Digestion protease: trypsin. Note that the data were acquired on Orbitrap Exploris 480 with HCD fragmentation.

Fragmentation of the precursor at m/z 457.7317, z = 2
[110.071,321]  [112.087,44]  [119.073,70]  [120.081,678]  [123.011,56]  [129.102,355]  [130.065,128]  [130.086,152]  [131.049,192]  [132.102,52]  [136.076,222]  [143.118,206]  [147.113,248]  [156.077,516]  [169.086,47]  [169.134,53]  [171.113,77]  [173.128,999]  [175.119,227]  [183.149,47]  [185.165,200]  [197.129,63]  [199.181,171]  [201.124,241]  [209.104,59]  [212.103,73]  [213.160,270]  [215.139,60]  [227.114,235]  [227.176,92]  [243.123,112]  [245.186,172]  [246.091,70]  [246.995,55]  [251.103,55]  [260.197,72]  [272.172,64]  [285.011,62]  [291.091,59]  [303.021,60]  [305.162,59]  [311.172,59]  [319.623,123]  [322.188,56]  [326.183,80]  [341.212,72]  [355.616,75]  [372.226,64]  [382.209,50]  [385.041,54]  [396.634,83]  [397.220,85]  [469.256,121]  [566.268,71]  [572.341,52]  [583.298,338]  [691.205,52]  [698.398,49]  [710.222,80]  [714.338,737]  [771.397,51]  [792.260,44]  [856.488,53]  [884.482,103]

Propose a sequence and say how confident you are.
SLMNFFR - 95%

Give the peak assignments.
175.119 y1, 322.188 y2, 469.256 y3, 583.298 y4, 714.338 y5, 201.124 b2, 305.162 y2-17, 566.268 y4-17, 173.128 a2, 112.087 imm(R-17), 120.081 imm(F)

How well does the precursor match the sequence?
With a calculated m/z of 457.7313, the error comes to +0.9 ppm.

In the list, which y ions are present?
y1, y2, y3, y4 and y5.

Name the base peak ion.
Assignment for m/z 173.128: a2, i.e. the first 2 residues (SL), charge 1+, minus CO.